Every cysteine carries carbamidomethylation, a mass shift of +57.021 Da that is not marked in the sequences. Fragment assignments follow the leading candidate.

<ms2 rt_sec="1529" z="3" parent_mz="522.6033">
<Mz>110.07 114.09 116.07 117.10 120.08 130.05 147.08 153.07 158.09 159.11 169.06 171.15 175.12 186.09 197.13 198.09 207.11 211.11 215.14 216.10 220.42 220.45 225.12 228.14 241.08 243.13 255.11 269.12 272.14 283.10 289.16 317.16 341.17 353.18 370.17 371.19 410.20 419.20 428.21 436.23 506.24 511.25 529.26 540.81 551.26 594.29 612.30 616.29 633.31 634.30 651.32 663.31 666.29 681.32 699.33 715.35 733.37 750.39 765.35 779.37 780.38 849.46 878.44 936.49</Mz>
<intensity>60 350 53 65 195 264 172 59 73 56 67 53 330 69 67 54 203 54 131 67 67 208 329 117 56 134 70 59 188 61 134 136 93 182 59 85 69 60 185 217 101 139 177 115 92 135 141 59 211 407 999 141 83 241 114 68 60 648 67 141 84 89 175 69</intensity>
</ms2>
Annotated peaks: 175.12 -> y1 +R, 289.16 -> y2 +N, 436.23 -> y3 +F, 651.32 -> y5 +QS, 750.39 -> y6 +V, 849.46 -> y7 +V, 936.49 -> y8 +S, 243.13 -> b2 +[Acetyl]-VT, 371.19 -> b3 +Q, 428.21 -> b4 +G, 529.26 -> b5 +T, 158.09 -> y1-NH3, 272.14 -> y2-NH3, 419.20 -> y3-NH3, 506.24 -> y4-NH3, 633.31 -> y5-H2O, 634.30 -> y5-NH3, 317.16 -> y5-H2O++, 225.12 -> b2-H2O, 353.18 -> b3-H2O, 410.20 -> b4-H2O, 511.25 -> b5-H2O, 612.30 -> b6-H2O, 699.33 -> b7-H2O, 114.09 -> a1, 215.14 -> a2, 186.09 -> QG internal, 198.09 -> QS-H2O internal, 216.10 -> QS internal, 228.14 -> VQ internal, 120.08 -> Imm-F
Hits:
1. [Acetyl]-VTQGTTSVVQSFNR	90%
Mods: acetylation on the N-terminus
Precursor error: +2.3 ppm
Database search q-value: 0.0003

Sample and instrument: The sample originates from Plasmodium falciparum 3D7. Experimental condition: material: asexual blood-stage parasites (saponin-isolated); extract: anti-HA immunoprecipitate. Proteins were cut into peptides with trypsin. The instrument was Q Exactive HF, and the fragmentation method was HCD.